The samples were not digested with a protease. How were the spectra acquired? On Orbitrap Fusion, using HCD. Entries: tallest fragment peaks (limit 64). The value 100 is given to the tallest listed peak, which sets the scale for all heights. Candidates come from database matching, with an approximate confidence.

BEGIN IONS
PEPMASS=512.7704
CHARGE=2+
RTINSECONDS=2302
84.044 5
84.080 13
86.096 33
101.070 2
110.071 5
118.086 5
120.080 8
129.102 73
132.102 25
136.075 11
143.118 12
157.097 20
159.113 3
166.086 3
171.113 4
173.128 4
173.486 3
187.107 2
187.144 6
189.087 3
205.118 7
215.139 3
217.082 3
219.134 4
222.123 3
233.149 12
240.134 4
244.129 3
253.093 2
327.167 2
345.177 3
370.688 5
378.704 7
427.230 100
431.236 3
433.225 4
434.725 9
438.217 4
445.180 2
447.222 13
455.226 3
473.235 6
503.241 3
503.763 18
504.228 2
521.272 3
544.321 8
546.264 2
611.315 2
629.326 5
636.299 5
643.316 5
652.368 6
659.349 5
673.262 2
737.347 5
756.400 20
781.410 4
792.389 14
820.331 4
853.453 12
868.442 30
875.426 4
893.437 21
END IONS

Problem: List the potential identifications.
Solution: GVSEKQYTI
Estimated confidence: 0.99

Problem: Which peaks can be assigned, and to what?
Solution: immonium E-H2O = 84.044 | immonium K-NH3 = 84.080 | immonium L/I = 86.096 | immonium Q = 101.070 | a2 = 129.102 | y1 = 132.102 | immonium Y = 136.075 | b2 = 157.097 | int. VS-CO = 159.113 | int. VS = 187.107 | int. SE-CO = 189.087 | y2-H2O = 215.139 | int. SE = 217.082 | y2 = 233.149 | b3 = 244.129 | int. SEK-H2O = 327.167 | int. SEK = 345.177 | y7(2+) = 434.725 | b8-H2O(2+) = 438.217 | b8(2+) = 447.222 | int. SEKQ = 473.235 | precursor-H2O(2+) = 503.763 | int. KQYT = 521.272 | b6-H2O = 611.315 | b6 = 629.326 | y5 = 652.368 | y6 = 781.410 | b7 = 792.389 | y7 = 868.442 | b8-H2O = 875.426 | b8 = 893.437

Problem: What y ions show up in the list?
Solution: y1, y2, y5, y6 and y7.

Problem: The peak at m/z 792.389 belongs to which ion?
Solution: m/z 792.389 is labelled b7, which refers to the first 7 residues (GVSEKQY), charge 1+.